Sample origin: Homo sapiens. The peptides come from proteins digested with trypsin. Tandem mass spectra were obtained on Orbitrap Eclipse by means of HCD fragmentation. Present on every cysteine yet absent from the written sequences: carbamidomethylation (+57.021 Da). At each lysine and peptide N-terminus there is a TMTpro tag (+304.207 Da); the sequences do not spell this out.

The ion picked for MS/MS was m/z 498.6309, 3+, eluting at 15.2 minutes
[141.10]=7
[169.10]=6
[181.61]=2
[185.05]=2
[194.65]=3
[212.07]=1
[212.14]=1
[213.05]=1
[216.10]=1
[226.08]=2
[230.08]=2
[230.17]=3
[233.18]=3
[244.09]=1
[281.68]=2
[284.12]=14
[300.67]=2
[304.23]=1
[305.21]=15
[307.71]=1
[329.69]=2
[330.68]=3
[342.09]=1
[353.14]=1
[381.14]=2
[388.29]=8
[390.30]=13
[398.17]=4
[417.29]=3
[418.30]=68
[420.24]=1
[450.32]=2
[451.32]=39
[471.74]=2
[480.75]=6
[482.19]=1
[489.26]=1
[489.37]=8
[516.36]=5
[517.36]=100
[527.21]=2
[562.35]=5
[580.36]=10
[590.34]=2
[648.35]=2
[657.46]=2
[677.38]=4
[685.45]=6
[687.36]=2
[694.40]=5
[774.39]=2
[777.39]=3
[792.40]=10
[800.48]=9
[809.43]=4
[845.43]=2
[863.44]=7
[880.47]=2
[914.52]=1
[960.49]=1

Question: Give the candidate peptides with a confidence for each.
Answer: {"LVPADNEK": "confident"}

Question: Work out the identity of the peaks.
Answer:
451.32,y1+
580.36,y2+
694.40,y3+
809.43,y4+
880.47,y5+
489.26,y6++
418.30,b1+
517.36,b2+
685.45,b4+
800.48,b5+
914.52,b6+
562.35,y2-H2O+
281.68,y2-H2O++
677.38,y3-NH3+
792.40,y4-NH3+
863.44,y5-NH3+
960.49,y6-NH3+
480.75,y6-NH3++
390.30,a1+
489.37,a2+
657.46,a4+
141.10,int PA-CO
169.10,int PA
216.10,int NE-CO
226.08,int NE-H2O
230.08,int DN
244.09,int NE
284.12,int PAD
398.17,int PADN
527.21,int PADNE
305.21,intact tag

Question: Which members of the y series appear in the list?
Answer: y1, y2, y3, y4, y5 and y6.

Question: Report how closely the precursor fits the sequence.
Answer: Against the calculated m/z of 498.6322, the error is -2.5 ppm.

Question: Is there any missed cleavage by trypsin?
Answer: Zero.

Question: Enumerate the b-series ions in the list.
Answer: b1, b2, b4, b5 and b6.